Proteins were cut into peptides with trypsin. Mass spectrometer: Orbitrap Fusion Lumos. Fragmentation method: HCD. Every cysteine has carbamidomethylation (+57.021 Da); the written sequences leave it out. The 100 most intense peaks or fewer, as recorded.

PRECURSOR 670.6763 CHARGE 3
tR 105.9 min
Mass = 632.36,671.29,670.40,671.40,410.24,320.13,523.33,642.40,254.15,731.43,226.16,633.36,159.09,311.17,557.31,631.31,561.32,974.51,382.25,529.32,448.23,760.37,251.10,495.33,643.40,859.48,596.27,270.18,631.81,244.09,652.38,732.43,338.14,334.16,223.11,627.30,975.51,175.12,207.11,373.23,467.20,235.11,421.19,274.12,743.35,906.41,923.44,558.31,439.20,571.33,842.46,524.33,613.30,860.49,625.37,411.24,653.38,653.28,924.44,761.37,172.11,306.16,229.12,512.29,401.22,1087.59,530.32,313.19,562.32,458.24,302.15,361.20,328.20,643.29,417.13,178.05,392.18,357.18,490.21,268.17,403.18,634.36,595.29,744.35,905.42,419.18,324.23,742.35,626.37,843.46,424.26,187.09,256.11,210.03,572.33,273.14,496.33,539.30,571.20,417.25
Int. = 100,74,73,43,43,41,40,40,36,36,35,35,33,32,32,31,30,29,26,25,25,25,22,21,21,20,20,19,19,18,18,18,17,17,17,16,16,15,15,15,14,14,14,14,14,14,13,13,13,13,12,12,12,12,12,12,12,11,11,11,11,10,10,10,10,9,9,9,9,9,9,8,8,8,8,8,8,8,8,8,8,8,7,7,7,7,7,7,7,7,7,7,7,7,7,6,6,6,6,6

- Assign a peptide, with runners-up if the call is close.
  QLQNEFYLDQVALSWR (prob. 99%)

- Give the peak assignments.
  159.09 -> imm(W); 175.12 -> y1; 357.18 -> internal LDQ; 361.20 -> y2; 448.23 -> y3; 458.24 -> internal ALSW; 561.32 -> y4; 562.32 -> y4 iso1; 595.29 -> b5-H2O; 596.27 -> b5-NH3; 613.30 -> b5; 632.36 -> y5; 633.36 -> y5 iso1; 634.36 -> y5 iso2; 731.43 -> y6; 732.43 -> y6 iso1; 742.35 -> b6-H2O; 743.35 -> b6-NH3; 744.35 -> b6-NH3 iso1; 760.37 -> b6; 761.37 -> b6 iso1; 842.46 -> y7-NH3; 843.46 -> y7-NH3 iso1; 859.48 -> y7; 860.49 -> y7 iso1; 905.42 -> b7-H2O; 906.41 -> b7-NH3; 923.44 -> b7; 924.44 -> b7 iso1; 974.51 -> y8; 975.51 -> y8 iso1; 1087.59 -> y9

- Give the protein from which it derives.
  Collagen alpha-2(VI) chain (COL6A2, P12110), residues 80 to 95.

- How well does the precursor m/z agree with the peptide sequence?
  Error in ppm: +3.2 (calculated m/z 670.6742).

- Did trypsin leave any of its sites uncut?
  The peptide contains none.